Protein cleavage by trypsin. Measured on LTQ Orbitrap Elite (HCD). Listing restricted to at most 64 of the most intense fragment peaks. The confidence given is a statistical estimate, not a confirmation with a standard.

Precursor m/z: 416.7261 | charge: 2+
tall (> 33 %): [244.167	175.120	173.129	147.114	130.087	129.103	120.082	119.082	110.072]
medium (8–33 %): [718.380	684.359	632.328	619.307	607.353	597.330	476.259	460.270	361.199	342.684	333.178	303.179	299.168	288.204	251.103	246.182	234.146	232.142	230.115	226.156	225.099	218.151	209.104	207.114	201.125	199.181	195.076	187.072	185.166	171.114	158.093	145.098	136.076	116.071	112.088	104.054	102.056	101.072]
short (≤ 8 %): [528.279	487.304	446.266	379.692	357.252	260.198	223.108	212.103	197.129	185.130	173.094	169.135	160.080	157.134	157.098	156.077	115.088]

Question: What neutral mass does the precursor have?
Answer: It comes to 831.438 Da, via (m/z − 1.00728) × 2.

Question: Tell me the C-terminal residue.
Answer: Lysine, K.

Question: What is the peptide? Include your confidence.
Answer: SLGEIDAK, 0.95

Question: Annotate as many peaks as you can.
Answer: 102.056 [E immonium], 129.103 [y1-H2O], 130.087 [y1-NH3], 147.114 [y1], 173.129 [a2], 201.125 [b2], 218.151 [y2], 333.178 [y3], 446.266 [y4], 632.328 [y6]

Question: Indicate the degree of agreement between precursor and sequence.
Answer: The deviation from the calculated m/z of 416.7242 is +4.6 ppm.

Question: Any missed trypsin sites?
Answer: Missed sites: 0.